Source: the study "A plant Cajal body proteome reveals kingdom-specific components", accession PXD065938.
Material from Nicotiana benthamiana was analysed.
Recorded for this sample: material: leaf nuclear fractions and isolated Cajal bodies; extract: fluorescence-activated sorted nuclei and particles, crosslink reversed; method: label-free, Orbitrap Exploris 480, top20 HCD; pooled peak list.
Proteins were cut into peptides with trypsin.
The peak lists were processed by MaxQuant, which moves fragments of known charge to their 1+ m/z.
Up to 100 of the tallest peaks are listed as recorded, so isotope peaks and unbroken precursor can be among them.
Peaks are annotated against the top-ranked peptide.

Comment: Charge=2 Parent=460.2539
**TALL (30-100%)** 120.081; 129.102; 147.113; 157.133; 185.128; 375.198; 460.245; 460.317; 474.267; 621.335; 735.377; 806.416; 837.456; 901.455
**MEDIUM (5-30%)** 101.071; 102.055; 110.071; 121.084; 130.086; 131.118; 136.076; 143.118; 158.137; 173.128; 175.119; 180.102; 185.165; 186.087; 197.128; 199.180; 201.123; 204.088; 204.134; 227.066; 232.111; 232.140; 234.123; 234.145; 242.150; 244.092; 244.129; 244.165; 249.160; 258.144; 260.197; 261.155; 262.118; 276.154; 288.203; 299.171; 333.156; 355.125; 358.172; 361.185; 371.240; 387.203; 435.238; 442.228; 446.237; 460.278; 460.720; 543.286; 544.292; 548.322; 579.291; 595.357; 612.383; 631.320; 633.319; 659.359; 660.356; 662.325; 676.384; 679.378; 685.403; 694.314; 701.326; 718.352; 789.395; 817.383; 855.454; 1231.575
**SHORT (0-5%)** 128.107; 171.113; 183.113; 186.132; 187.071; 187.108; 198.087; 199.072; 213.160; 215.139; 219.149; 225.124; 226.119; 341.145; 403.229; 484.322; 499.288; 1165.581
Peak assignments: 120.081 -> immonium F; 121.084 -> immonium F M+1; 129.102 -> y1-18; 130.086 -> y1-17; 147.113 -> y1; 157.133 -> a2; 158.137 -> a2 M+1; 185.128 -> b2; 186.087 -> int. AN; 186.132 -> b2 M+1; 234.123 -> int. NF-28; 244.129 -> y2-17; 261.155 -> y2; 262.118 -> int. NF; 299.171 -> b3; 333.156 -> int. ANF; 358.172 -> y3-17; 361.185 -> int. NFV; 375.198 -> y3; 446.237 -> b4; 474.267 -> y4; 621.335 -> y5; 718.352 -> y6-17; 735.377 -> y6; 789.395 -> y7-17; 806.416 -> y7
Suggested sequence: LANFVNNK
Estimated probability: 99%
Also possible: none
Modifications: none
Chemical formula: C41H66N12O12
Monoisotopic mass: 918.4923 Da
Precursor mass error: +1.0 ppm
Intensity explained: 51%
Backbone bonds with an ion: 7 of 7
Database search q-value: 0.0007
Order taken from the database: none